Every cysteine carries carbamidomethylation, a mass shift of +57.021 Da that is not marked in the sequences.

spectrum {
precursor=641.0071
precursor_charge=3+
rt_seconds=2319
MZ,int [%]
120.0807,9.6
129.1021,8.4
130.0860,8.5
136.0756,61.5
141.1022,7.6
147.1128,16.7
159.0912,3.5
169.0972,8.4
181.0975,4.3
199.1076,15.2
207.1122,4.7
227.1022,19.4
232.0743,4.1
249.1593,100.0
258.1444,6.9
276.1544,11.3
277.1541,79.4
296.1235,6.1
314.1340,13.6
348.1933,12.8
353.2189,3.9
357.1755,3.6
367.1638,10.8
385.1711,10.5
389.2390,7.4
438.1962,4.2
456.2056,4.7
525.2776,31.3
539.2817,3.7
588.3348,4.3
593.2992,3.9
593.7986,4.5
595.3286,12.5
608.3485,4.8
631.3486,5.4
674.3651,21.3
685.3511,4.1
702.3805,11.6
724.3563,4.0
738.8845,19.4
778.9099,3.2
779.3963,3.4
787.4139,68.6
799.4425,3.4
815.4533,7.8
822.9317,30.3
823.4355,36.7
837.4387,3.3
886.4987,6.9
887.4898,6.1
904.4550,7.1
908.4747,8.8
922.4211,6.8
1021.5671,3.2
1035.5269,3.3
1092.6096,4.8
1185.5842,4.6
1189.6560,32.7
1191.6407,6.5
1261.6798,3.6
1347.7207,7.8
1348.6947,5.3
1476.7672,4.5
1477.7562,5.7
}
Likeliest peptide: unassigned
Neutral mass: 1919.999 Da

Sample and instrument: Sample: Arabidopsis thaliana. Experimental condition: strain: Col-0; genotype: wild type; material: thylakoid stroma lamellae fraction. Digestion was done with trypsin. Spectra were recorded on Q Exactive using HCD fragmentation.